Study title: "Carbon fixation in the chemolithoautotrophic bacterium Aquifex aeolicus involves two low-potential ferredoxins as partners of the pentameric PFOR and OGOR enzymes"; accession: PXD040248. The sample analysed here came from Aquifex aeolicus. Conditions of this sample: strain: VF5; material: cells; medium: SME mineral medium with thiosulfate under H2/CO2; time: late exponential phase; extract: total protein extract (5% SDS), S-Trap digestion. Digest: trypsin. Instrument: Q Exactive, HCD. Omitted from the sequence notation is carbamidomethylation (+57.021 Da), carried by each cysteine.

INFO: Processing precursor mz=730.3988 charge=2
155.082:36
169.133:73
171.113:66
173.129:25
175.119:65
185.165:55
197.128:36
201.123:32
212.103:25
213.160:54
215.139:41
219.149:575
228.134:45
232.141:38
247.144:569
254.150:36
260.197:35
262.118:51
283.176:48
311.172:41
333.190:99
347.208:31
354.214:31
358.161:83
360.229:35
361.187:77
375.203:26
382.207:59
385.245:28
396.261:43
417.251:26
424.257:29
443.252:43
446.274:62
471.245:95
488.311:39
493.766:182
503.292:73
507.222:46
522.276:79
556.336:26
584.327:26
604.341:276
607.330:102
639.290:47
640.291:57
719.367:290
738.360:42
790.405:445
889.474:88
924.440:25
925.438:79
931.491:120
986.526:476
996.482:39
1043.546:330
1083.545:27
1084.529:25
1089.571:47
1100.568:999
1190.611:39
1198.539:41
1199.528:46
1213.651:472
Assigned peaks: 155.082 [internal GP], 169.133 [internal PV-CO], 171.113 [internal IG], 175.119 [y1], 185.165 [internal VI-CO], 197.128 [internal PV], 212.103 [internal GGP], 213.160 [internal VI], 215.139 [internal LT], 219.149 [a2], 228.134 [internal IGG], 232.141 [y2], 247.144 [b2], 254.150 [internal GPV], 311.172 [internal GGPV], 333.190 [y3], 360.229 [b3], 417.251 [b4], 446.274 [y4], 493.766 [y10++], 503.292 [y5], 522.276 [y11++], 604.341 [y6], 607.330 [y13++], 719.367 [y7], 790.405 [y8], 889.474 [y9], 986.526 [y10], 1043.546 [y11], 1083.545 [y12-NH3], 1100.568 [y12], 1213.651 [y13]
Best match: FVIGGPVADTGLTGR
Confidence: 99%
Competing matches: none
Modified residues: none | Elemental formula: C65H106N18O20 | Theoretical neutral mass: 1458.7831 Da | Mass error: -0.0 ppm | Matched intensity: 80% | Cleavages seen: 13 of 14 | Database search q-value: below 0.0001 | Observed mass: 1458.783 Da